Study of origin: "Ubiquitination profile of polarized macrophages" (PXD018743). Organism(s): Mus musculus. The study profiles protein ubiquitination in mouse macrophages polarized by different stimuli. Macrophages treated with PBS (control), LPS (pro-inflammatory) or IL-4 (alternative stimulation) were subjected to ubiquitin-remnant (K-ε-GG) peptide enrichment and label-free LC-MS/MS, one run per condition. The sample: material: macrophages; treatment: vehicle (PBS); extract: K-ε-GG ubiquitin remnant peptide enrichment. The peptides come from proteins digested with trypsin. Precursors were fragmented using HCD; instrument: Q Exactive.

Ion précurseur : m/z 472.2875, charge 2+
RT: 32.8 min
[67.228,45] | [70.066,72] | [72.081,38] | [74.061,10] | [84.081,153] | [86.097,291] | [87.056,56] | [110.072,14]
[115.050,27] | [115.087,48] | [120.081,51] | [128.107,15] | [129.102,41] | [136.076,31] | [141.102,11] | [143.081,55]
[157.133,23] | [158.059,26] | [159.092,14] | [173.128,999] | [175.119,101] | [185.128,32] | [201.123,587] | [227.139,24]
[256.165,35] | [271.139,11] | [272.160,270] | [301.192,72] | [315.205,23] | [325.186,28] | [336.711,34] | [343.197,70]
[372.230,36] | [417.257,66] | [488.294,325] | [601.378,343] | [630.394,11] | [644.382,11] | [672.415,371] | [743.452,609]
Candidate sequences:
#1 SLAALAK[GG]R (confidence 99%)
Calculated monoisotopic mass: 942.5611 Da
Matched intensity: 87%
Bonds covered: 6 of 7
Species: Mus musculus
Measured neutral mass: 942.560 Da
Order not shown by the fragments: S1-L2
Peak labels: immonium L/I 86.10 | internal-AA-CO 115.09 | internal-AA 143.08 | internal-LA-CO 157.13 | a2 173.13 | y1 175.12 | internal-LA 185.13 | b2 201.12 | internal-LAA 256.17 | b3 272.16 | y4++ 301.19 | a4 315.21 | b4-H2O 325.19 | y5++ 336.71 | b4 343.20 | y6++ 372.23 | y2 417.26 | y3 488.29 | y4 601.38 | y5 672.42 | y6 743.45